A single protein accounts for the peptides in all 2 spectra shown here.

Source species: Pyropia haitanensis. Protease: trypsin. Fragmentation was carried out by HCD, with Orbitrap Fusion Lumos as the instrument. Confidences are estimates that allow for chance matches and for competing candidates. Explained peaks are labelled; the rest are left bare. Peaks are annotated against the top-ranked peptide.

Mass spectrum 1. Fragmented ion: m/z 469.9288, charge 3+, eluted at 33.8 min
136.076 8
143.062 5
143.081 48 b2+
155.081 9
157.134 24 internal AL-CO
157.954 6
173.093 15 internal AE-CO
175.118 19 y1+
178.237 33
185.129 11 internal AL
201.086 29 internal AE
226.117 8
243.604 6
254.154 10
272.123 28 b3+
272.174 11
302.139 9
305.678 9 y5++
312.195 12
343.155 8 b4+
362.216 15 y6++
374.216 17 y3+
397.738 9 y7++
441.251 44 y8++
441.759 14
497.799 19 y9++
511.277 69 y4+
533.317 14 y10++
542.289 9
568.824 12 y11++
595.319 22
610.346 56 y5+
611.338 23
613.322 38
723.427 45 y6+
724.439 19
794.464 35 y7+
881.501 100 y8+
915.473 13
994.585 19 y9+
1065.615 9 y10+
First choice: AAEAALSALVHQAR (secure, 99%)

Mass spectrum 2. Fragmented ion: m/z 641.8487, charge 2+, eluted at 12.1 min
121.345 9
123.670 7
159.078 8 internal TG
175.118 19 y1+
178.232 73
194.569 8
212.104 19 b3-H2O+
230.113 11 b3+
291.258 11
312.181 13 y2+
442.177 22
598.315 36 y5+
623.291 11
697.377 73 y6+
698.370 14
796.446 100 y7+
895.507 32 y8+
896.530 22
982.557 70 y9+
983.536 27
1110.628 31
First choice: ATGASVVVNATHR (secure, 99%)

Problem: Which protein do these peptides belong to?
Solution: Uncharacterized protein (I4F81_005687, A0ACC3BZ39, Pyropia yezoensis).

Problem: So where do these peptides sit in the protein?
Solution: ATGASVVVNATHR (49-61), AAEAALSALVHQAR (162-175).

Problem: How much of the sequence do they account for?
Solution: 27 of its 586 residues (5%).